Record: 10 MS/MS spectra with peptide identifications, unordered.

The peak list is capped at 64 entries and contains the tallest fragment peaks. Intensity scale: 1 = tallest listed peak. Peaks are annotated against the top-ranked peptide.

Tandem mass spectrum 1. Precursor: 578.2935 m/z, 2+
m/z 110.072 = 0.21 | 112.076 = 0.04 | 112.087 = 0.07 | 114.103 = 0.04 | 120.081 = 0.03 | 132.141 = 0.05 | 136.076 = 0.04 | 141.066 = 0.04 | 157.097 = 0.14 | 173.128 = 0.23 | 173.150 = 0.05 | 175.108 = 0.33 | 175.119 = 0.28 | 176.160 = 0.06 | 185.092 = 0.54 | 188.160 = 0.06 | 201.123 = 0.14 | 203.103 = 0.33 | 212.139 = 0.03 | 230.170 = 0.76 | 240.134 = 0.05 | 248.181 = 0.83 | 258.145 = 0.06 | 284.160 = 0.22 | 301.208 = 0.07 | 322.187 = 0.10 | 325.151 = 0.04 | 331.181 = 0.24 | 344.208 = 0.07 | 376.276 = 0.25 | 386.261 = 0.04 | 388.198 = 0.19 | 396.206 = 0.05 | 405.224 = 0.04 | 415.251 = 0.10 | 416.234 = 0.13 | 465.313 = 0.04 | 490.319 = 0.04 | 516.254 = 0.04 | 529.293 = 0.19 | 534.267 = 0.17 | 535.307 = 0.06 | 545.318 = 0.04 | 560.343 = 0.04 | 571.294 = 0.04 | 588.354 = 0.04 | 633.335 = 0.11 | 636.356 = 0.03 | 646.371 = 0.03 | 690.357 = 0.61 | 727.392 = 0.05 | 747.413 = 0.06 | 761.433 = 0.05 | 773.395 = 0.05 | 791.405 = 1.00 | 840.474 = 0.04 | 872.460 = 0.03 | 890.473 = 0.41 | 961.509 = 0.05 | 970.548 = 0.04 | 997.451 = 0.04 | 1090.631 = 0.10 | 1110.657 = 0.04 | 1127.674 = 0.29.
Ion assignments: 175.119 (y1 +R) | 535.307 (b3 +[TMT6plex]-SAF) | 636.356 (b4 +T) | 112.087 (imm. R-NH3) | 120.081 (imm. F) | 230.170 (intact tag)
Matches:
* [TMT6plex]-SAFTC[Carbamidomethyl]NAR [probable, 90%]
Formula: C45[13C]4H79N14[15N]O15S
Theoretical neutral mass: 1154.5705 Da
Precursor error: +1.7 ppm
Explained intensity: 13%
Observed mass: 1154.572 Da

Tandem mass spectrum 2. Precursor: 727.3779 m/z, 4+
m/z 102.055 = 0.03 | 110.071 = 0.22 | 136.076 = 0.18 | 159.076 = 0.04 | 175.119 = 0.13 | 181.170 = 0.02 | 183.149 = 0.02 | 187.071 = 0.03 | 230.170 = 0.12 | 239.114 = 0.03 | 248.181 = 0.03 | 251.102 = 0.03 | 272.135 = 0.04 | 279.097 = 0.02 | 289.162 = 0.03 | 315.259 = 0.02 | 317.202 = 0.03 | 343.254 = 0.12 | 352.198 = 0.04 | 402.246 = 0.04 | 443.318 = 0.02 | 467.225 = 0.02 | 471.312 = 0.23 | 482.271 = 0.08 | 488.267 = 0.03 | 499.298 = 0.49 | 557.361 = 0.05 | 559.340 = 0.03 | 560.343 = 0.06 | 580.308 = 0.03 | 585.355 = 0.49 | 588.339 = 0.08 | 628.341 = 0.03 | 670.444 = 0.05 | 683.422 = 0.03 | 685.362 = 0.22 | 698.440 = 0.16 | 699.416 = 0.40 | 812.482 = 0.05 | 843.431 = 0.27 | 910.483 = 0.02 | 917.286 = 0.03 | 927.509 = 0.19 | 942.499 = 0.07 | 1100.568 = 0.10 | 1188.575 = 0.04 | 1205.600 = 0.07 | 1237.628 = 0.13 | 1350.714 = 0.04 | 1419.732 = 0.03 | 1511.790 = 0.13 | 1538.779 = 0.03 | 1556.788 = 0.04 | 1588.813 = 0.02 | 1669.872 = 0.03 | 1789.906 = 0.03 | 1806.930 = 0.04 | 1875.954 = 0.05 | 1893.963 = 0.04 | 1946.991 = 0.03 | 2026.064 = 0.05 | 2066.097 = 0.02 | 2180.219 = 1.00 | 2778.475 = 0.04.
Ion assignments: 175.119 (y1 +R) | 289.162 (y2 +N) | 402.246 (y3 +L) | 499.298 (y4 +P) | 628.341 (y5 +E) | 685.362 (y6 +G) | 843.431 (y8 +SA) | 942.499 (y9 +V) | 1100.568 (y11 +SA) | 1237.628 (y12 +H) | 1350.714 (y13 +L) | 1588.813 (y15 +TH) | 343.254 (b1 +[TMT6plex]-L) | 471.312 (b2 +Q) | 585.355 (b3 +N) | 698.440 (b4 +L) | 812.482 (b5 +N) | 927.509 (b6 +D) | 1205.600 (b8 +YD) | 1419.732 (b10 +LT) | 1556.788 (b11 +H) | 1669.872 (b12 +L) | 1806.930 (b13 +H) | 1893.963 (b14 +S) | 272.135 (y2-NH3) | 482.271 (y4-NH3) | 910.483 (b6-NH3) | 1188.575 (b8-NH3) | 1538.779 (b11-H2O) | 1789.906 (b13-NH3) | 1875.954 (b14-H2O) | 1946.991 (b15-H2O) | 315.259 (a1) | 443.318 (a2) | 557.361 (a3) | 670.444 (a4) | 159.076 (internal SA) | 187.071 (internal GE) | 239.114 (internal TH) | 251.102 (internal DY-CO) | 279.097 (internal DY) | 352.198 (internal LTH) | 467.225 (internal DLTH) | 102.055 (imm. E) | 110.071 (imm. H) | 136.076 (imm. Y) | 230.170 (intact tag)
Matches:
* [TMT6plex]-LQNLNDYDLTHLHSAVSAGEPLNR [secure, 99%]
Formula: C123[13C]4H201N36[15N]O41
Theoretical neutral mass: 2905.4885 Da
Precursor error: -2.1 ppm
Explained intensity: 68%
Observed mass: 2905.482 Da

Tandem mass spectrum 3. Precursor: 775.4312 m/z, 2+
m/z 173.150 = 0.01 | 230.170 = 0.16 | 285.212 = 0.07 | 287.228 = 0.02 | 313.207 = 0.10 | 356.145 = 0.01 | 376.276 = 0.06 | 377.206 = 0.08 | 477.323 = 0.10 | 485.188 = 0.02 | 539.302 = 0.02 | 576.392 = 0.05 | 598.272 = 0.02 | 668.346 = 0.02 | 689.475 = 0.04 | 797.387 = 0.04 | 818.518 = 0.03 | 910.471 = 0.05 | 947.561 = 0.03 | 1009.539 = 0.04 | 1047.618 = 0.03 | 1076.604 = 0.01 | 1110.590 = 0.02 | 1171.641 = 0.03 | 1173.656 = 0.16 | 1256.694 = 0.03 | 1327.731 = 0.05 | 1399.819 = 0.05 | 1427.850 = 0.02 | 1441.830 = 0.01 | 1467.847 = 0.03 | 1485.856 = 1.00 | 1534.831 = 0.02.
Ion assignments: 376.276 (y1 +K[TMT6plex]) | 477.323 (y2 +T) | 576.392 (y3 +V) | 689.475 (y4 +L) | 818.518 (y5 +E) | 947.561 (y6 +E) | 1076.604 (y7 +E) | 1173.656 (y8 +P) | 377.206 (b1 +[TMT6plex]-M[Oxidation]) | 539.302 (b3-CH4SO) | 668.346 (b4-CH4SO) | 797.387 (b5-CH4SO) | 910.471 (b6-CH4SO) | 1009.539 (b7-CH4SO) | 1110.590 (b8-CH4SO) | 356.145 (internal PEE) | 485.188 (internal PEEE) | 598.272 (internal PEEEL) | 230.170 (intact tag)
Matches:
* [TMT6plex]-M[Oxidation]PEEELVTK[TMT6plex] [secure, 99%]
Formula: C62[13C]8H118N12[15N]2O22S
Theoretical neutral mass: 1548.8475 Da
Precursor error: +0.2 ppm
Explained intensity: 40%
Observed mass: 1548.848 Da

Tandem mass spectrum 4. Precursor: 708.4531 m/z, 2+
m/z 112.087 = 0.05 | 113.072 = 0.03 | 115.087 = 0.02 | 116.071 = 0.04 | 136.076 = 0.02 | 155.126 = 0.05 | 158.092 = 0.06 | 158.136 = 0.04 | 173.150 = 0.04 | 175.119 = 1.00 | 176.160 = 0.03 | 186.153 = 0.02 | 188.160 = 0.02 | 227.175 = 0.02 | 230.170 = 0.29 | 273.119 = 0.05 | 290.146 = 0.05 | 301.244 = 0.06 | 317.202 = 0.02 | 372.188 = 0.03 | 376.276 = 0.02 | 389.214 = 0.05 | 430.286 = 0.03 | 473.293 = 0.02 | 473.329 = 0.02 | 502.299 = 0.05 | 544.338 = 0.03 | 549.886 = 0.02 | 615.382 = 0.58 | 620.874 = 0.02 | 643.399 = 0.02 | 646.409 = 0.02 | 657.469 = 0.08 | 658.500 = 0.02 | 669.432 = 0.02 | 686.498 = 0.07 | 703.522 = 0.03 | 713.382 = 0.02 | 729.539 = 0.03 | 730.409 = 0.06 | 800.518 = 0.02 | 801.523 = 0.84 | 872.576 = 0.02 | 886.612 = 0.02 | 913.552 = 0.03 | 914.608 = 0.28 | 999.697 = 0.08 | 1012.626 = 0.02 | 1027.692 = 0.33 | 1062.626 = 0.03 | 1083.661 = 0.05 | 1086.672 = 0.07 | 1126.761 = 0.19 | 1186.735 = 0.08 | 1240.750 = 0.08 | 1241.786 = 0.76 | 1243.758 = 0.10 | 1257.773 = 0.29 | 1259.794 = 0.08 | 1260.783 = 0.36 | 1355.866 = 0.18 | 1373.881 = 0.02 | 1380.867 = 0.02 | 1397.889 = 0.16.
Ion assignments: 175.119 (y1 +R) | 290.146 (y2 +D) | 389.214 (y3 +V) | 502.299 (y4 +I) | 615.382 (y5 +I) | 730.409 (y6 +D) | 544.338 (y7++ +K[TMT6plex]) | 686.498 (b2 +[TMT6plex]-VK[TMT6plex]) | 801.523 (b3 +D) | 914.608 (b4 +I) | 1027.692 (b5 +I) | 1126.761 (b6 +V) | 1241.786 (b7 +D) | 158.092 (y1-NH3) | 273.119 (y2-NH3) | 372.188 (y3-NH3) | 713.382 (y6-NH3) | 301.244 (a1) | 658.500 (a2) | 886.612 (a4) | 999.697 (a5) | 227.175 (internal II) | 473.293 (internal K[TMT6plex]D) | 112.087 (imm. R-NH3) | 230.170 (intact tag)
Matches:
* [TMT6plex]-VK[TMT6plex]DIIVDR [secure, 99%]
Formula: C58[13C]8H116N14[15N]2O17
Theoretical neutral mass: 1414.8913 Da
Precursor error: +0.2 ppm
Explained intensity: 69%
Observed mass: 1414.892 Da

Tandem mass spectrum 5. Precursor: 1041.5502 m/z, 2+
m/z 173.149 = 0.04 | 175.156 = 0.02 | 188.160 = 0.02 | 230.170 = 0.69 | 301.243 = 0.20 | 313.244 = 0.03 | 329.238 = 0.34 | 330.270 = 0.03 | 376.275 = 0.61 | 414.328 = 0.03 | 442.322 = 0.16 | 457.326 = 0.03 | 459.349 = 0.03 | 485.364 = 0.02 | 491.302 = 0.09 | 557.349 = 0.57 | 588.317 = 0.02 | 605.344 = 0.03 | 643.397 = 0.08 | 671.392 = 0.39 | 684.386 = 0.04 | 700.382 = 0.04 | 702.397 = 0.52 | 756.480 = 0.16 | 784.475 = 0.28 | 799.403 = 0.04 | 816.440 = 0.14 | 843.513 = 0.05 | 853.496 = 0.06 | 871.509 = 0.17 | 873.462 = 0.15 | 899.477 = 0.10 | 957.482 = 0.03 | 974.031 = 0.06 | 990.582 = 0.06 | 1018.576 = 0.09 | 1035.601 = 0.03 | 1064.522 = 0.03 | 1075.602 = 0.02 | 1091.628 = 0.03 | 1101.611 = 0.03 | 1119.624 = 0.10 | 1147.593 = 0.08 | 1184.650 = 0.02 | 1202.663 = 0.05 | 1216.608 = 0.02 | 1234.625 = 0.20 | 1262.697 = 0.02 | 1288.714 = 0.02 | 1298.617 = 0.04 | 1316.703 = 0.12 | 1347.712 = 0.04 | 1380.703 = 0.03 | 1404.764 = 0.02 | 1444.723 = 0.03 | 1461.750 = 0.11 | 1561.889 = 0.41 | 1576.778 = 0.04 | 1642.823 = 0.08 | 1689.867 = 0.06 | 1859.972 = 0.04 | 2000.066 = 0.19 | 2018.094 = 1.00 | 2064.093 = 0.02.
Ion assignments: 376.275 (y1 +K[TMT6plex]) | 491.302 (y2 +D) | 605.344 (y3 +N) | 702.397 (y4 +P) | 816.440 (y5 +N) | 1064.522 (y7 +TM[Oxidation]) | 1298.617 (y9 +SF) | 329.238 (b1 +[TMT6plex]-V) | 442.322 (b2 +L) | 557.349 (b3 +D) | 671.392 (b4 +N) | 784.475 (b5 +I) | 871.509 (b6 +S) | 1018.576 (b7 +F) | 1119.624 (b8 +T) | 1380.703 (b10 +M[Oxidation]N) | 588.317 (y3-NH3) | 684.386 (y4-H2O) | 899.477 (y6-CH4SO) | 1147.593 (y8-CH4SO) | 1234.625 (y9-CH4SO) | 1347.712 (y10-CH4SO) | 1461.750 (y11-CH4SO) | 1576.778 (y12-CH4SO) | 1689.867 (y13-CH4SO) | 853.496 (b6-H2O) | 1101.611 (b8-H2O) | 1202.663 (b9-CH4SO) | 1316.703 (b10-CH4SO) | 1642.823 (b13-CH4SO) | 301.243 (a1) | 414.328 (a2) | 643.397 (a4) | 756.480 (a5) | 843.513 (a6) | 990.582 (a7) | 1091.628 (a8) | 230.170 (intact tag)
Matches:
* [TMT6plex]-VLDNISFTM[Oxidation]NPNDK[TMT6plex] [secure, 99%]
Formula: C85[13C]8H150N20[15N]2O29S
Theoretical neutral mass: 2081.0869 Da
Precursor error: -0.5 ppm
Explained intensity: 71%
Observed mass: 2081.086 Da

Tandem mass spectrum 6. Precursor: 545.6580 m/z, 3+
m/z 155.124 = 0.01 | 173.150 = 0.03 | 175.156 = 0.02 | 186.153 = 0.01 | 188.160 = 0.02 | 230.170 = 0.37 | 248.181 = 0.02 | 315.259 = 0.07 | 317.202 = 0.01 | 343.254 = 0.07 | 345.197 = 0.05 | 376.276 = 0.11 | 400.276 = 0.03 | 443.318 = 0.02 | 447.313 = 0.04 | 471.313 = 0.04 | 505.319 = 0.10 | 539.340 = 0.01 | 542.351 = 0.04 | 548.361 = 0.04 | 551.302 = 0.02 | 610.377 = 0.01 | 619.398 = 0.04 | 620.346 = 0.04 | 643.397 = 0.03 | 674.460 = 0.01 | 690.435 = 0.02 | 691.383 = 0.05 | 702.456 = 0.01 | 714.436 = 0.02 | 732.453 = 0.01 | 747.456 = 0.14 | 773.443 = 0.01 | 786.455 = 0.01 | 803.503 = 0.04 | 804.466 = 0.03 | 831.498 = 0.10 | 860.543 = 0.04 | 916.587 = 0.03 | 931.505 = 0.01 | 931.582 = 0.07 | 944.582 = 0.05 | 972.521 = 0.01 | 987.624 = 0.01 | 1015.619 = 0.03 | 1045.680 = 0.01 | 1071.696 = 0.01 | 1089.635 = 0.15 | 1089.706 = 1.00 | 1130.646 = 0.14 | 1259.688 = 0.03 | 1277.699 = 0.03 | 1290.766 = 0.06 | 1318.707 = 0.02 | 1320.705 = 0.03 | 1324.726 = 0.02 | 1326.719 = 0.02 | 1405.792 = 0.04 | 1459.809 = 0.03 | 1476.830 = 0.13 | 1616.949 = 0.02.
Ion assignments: 376.276 (y1 +K[TMT6plex]) | 505.319 (y2 +E) | 620.346 (y3 +D) | 691.383 (y4 +A) | 804.466 (y5 +L) | 1290.766 (y7 +K[TMT6plex]E) | 345.197 (b1 +[TMT6plex]-D) | 702.456 (b2 +K[TMT6plex]) | 831.498 (b3 +E) | 944.582 (b4 +L) | 1015.619 (b5 +A) | 1130.646 (b6 +D) | 1259.688 (b7 +E) | 786.455 (y5-H2O) | 317.202 (a1) | 674.460 (a2) | 803.503 (a3) | 916.587 (a4) | 987.624 (a5) | 230.170 (intact tag)
Matches:
* [TMT6plex]-DK[TMT6plex]ELADEK[TMT6plex] [secure, 99%]
Formula: C63[13C]12H126N13[15N]3O23
Theoretical neutral mass: 1633.9495 Da
Precursor error: +1.6 ppm
Explained intensity: 35%
Observed mass: 1633.952 Da

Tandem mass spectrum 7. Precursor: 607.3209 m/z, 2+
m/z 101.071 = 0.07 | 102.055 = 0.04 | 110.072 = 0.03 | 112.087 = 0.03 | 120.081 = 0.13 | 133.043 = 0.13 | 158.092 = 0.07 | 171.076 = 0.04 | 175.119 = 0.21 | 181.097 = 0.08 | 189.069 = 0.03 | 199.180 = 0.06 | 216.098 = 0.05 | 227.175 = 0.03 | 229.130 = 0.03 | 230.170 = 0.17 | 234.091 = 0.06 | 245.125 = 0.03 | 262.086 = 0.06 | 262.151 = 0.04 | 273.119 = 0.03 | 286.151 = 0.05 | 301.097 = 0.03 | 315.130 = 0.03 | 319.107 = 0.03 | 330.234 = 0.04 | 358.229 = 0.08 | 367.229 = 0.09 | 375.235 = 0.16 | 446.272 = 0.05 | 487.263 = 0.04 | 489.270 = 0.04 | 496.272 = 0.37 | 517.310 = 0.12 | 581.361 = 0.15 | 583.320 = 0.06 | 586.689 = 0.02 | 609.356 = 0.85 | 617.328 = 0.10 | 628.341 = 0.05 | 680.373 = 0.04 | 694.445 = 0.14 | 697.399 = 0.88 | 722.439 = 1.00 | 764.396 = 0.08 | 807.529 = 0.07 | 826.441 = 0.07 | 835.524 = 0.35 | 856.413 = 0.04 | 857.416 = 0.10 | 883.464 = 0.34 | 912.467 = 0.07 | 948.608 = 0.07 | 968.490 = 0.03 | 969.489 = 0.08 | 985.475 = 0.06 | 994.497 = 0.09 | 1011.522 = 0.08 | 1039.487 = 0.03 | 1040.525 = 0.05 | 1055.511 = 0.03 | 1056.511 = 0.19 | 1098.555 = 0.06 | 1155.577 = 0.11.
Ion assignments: 175.119 (y1 +R) | 856.413 (y7) | 358.229 (b1 +[TMT6plex]-Q) | 489.270 (b2 +M) | 617.328 (b3 +Q) | 764.396 (b4 +F) | 968.490 (b6 +FG) | 158.092 (y1-NH3) | 229.130 (y2-NH3) | 286.151 (y3-NH3) | 330.234 (a1) | 101.071 (imm. Q) | 112.087 (imm. R-NH3) | 120.081 (imm. F) | 230.170 (intact tag)
Matches:
* [TMT6plex]-QMQFFGAR [probable, 90%]
Formula: C52[13C]4H85N14[15N]O13S
Theoretical neutral mass: 1212.6277 Da
Precursor error: -0.3 ppm
Explained intensity: 15%
Observed mass: 1212.627 Da

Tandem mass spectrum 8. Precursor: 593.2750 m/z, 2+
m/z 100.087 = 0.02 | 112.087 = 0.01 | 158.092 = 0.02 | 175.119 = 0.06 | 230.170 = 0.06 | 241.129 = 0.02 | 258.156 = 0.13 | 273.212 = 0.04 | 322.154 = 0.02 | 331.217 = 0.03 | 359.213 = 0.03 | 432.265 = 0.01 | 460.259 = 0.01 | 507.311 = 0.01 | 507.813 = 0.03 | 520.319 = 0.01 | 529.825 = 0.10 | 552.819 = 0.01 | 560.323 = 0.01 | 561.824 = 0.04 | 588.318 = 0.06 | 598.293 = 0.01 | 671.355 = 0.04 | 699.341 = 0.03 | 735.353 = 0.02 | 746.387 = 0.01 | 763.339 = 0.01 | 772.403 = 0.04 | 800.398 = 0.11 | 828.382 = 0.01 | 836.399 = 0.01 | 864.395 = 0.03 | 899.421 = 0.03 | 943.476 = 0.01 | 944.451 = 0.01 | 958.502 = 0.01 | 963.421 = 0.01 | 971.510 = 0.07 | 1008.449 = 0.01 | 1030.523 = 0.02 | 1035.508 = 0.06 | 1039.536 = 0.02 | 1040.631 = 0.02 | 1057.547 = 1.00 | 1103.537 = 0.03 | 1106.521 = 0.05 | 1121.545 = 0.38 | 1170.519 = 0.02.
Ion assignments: 175.119 (y1 +R) | 322.154 (y2 +M[Oxidation]) | 359.213 (b1 +[TMT6plex]-E) | 460.259 (b2 +T) | 588.318 (b4 +GA) | 735.353 (b5 +M[Oxidation]) | 864.395 (b6 +E) | 158.092 (y1-NH3) | 258.156 (y2-CH4SO) | 763.339 (y7-CH4SO) | 671.355 (b5-CH4SO) | 800.398 (b6-CH4SO) | 331.217 (a1) | 432.265 (a2) | 560.323 (a4) | 836.399 (a6) | 112.087 (imm. R-NH3) | 230.170 (intact tag)
Matches:
* [TMT6plex]-ETGAM[Oxidation]EM[Oxidation]R [probable, 90%]
Formula: C43[13C]4H81N12[15N]O18S2
Theoretical neutral mass: 1184.5368 Da
Precursor error: -1.2 ppm
Explained intensity: 24%
Observed mass: 1184.535 Da

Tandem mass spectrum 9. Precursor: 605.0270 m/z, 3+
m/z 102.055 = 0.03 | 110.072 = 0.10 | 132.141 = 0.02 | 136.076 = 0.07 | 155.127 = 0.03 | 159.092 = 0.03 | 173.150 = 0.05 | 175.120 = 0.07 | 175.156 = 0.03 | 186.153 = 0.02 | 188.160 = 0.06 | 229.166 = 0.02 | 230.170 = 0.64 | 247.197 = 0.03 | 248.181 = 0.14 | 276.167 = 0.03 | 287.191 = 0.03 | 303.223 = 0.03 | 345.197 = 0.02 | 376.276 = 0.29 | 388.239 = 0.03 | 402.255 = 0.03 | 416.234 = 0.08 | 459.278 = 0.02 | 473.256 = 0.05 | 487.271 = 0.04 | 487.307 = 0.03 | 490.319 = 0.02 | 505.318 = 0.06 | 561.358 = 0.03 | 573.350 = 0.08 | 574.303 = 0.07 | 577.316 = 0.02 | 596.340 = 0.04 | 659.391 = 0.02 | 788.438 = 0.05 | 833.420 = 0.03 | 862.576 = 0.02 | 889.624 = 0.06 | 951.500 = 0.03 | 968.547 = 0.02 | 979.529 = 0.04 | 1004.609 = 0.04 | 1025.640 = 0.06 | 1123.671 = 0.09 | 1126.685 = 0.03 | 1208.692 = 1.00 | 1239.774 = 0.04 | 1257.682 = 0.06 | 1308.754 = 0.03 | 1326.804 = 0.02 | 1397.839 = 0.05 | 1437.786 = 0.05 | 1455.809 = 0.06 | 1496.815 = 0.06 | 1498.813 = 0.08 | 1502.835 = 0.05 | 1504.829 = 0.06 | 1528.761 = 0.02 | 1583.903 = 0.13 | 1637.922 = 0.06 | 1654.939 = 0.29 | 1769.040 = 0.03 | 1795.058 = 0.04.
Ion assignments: 376.276 (y1 +K[TMT6plex]) | 505.318 (y2 +E) | 862.576 (y3 +K[TMT6plex]) | 1025.640 (y4 +Y) | 1126.685 (y5 +T) | 1239.774 (y6 +L) | 1326.804 (y7 +S) | 1397.839 (y8 +A) | 287.191 (b1 +[TMT6plex]-G) | 416.234 (b2 +E) | 487.271 (b3 +A) | 574.303 (b4 +S) | 788.438 (b6 +LT) | 951.500 (b7 +Y) | 1308.754 (b8 +K[TMT6plex]) | 1437.786 (b9 +E) | 487.307 (y2-H2O) | 388.239 (a2) | 459.278 (a3) | 102.055 (imm. E) | 136.076 (imm. Y) | 230.170 (intact tag)
Matches:
* [TMT6plex]-GEASLTYK[TMT6plex]EK[TMT6plex] [secure, 99%]
Formula: C73[13C]12H140N15[15N]3O24
Theoretical neutral mass: 1812.0601 Da
Precursor error: -0.5 ppm
Explained intensity: 36%
Observed mass: 1812.059 Da

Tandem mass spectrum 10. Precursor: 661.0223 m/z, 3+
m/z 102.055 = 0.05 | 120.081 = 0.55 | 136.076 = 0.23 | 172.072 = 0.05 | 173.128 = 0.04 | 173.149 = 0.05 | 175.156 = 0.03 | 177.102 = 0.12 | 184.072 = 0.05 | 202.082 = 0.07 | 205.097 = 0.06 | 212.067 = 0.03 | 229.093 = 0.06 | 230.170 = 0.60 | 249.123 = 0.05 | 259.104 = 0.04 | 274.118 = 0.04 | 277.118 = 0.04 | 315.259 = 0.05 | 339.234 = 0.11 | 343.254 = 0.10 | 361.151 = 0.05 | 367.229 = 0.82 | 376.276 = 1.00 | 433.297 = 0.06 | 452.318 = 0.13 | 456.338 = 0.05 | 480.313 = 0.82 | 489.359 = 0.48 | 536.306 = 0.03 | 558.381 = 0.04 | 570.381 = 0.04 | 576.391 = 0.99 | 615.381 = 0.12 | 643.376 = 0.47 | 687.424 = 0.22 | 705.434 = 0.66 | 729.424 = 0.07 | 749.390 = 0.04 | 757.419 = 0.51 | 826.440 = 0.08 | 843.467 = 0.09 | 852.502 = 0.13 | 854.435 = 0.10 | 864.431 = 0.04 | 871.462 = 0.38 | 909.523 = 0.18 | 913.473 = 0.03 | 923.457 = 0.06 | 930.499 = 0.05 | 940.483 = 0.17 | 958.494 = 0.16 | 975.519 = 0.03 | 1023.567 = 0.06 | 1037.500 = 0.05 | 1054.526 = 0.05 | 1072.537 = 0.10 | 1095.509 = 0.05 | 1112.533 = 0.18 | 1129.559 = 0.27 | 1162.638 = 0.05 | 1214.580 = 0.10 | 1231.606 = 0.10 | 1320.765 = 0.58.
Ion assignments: 376.276 (y1 +K[TMT6plex]) | 489.359 (y2 +L) | 576.391 (y3 +S) | 705.434 (y4 +E) | 852.502 (y5 +F) | 909.523 (y6 +G) | 1023.567 (y7 +N) | 367.229 (b1 +[TMT6plex]-H) | 480.313 (b2 +I) | 643.376 (b3 +Y) | 757.419 (b4 +N) | 871.462 (b5 +N) | 958.494 (b6 +S) | 1072.537 (b7 +N) | 1129.559 (b8 +G) | 558.381 (y3-H2O) | 687.424 (y4-H2O) | 854.435 (b5-NH3) | 940.483 (b6-H2O) | 1054.526 (b7-H2O) | 1112.533 (b8-NH3) | 339.234 (a1) | 452.318 (a2) | 615.381 (a3) | 729.424 (a4) | 843.467 (a5) | 930.499 (a6) | 172.072 (internal NG) | 177.102 (internal GF-CO) | 184.072 (internal NS-H2O) | 202.082 (internal NS) | 205.097 (internal GF) | 229.093 (internal NN) | 249.123 (internal FE-CO) | 259.104 (internal SNG) | 277.118 (internal FE) | 102.055 (imm. E) | 120.081 (imm. F) | 136.076 (imm. Y) | 230.170 (intact tag)
Matches:
* [TMT6plex]-HIYNNSNGFESLK[TMT6plex] [secure, 99%]
Formula: C83[13C]8H139N21[15N]2O26
Theoretical neutral mass: 1980.0471 Da
Precursor error: -1.0 ppm
Explained intensity: 85%
Observed mass: 1980.045 Da

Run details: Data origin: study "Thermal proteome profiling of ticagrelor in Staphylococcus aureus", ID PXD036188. Sample from Staphylococcus aureus. Two-dimensional thermal proteome profiling (temperature and ticagrelor concentration) was used to find proteins whose stability or abundance changes when Staphylococcus aureus lysate or live cells are exposed to the antiplatelet drug ticagrelor. This was part of a study of drug combinations in Gram-positive bacteria, where ticagrelor synergised with cationic antibiotics. Proteins were cut into peptides with trypsin. Data were collected on Q Exactive.